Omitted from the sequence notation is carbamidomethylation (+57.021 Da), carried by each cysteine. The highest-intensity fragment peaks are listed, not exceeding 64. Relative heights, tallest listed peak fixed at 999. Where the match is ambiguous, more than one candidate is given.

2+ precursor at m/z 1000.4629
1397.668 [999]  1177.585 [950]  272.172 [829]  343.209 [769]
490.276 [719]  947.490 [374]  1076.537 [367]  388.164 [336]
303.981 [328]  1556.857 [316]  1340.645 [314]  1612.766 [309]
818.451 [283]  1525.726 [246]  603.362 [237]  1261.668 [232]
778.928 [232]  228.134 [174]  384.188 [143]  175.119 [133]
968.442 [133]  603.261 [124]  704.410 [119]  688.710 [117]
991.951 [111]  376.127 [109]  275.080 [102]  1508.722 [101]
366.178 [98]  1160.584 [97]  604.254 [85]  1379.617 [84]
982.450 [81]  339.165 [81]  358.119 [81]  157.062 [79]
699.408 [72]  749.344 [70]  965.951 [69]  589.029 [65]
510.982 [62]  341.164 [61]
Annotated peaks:
| m/z | ion |
|---|---|
| 175.119 | y1+ |
| 272.172 | y2+ |
| 343.209 | y3+ |
| 490.276 | y4+ |
| 603.362 | y5+ |
| 704.410 | y6+ |
| 818.451 | y7+ |
| 947.490 | y8+ |
| 1076.537 | y9+ |
| 1177.585 | y10+ |
| 1340.645 | y11+ |
| 1397.668 | y12+ |
| 1525.726 | y13+ |
| 1612.766 | y14+ |
| 228.134 | b2+ |
| 388.164 | b3+ |
| 603.261 | b5+ |
| 991.951 | precursor-NH3++ |
| 275.080 | int NC |
| 358.119 | int CSQ-H2O |
| 376.127 | int CSQ |
Peptide call: LNCSQGYTEENTIFAPR (prob. 0.99)
Modified residues: only the fixed ones
Monoisotopic mass: 1998.9105 Da
Precursor mass error: +0.4 ppm
Share of listed intensity explained: 75%
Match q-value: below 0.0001
Residues whose order the peaks leave open: L1-N2

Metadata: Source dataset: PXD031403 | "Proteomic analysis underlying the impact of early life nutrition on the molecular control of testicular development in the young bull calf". The sample material stems from Bos taurus. Recorded for this sample: material: testes parenchyma. The peptides come from proteins digested with trypsin. Instrument: Q Exactive; fragmentation: HCD.